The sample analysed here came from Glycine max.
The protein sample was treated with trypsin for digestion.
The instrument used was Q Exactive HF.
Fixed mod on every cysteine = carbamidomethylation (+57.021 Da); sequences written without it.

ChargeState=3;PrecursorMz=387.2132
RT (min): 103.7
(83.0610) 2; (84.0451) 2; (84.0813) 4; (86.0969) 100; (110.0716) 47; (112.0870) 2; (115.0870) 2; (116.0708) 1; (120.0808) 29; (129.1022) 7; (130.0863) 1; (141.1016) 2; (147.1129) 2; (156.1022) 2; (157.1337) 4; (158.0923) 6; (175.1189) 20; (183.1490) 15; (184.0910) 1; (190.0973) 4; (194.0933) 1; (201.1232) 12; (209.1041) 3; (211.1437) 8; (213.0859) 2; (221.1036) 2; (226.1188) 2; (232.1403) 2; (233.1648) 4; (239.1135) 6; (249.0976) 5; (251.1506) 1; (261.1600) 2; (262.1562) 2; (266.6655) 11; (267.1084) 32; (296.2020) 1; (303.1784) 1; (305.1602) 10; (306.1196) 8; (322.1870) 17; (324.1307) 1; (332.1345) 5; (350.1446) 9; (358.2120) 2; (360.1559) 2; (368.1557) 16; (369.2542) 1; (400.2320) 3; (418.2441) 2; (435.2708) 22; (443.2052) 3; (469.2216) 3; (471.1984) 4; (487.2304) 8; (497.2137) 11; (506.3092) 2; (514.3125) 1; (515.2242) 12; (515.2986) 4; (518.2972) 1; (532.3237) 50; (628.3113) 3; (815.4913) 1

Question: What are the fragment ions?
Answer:
84.0451	Imm-E-18
86.0969	Imm-L/I
110.0716	Imm-H
112.0870	Imm-R-17
120.0808	Imm-F
158.0923	y1-17
175.1189	y1
183.1490	int LP-28
211.1437	int LP
233.1648	int FL-28
239.1135	a2
249.0976	b2-18
261.1600	int FL
266.6655	y4^2
267.1084	b2
305.1602	y2-17
322.1870	y2
350.1446	b3-18
358.2120	int FLP
368.1557	b3
418.2441	y3-17
435.2708	y3
487.2304	a4
497.2137	b4-18
514.3125	y4-18
515.2242	b4
515.2986	y4-17
532.3237	y4
628.3113	b5

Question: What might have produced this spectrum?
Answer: HETFLPLFR (99%)

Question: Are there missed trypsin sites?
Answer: No missed sites.

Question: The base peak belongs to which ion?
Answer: The m/z 86.0969 peak is Imm-L/I, meaning the immonium ion of leucine or isoleucine.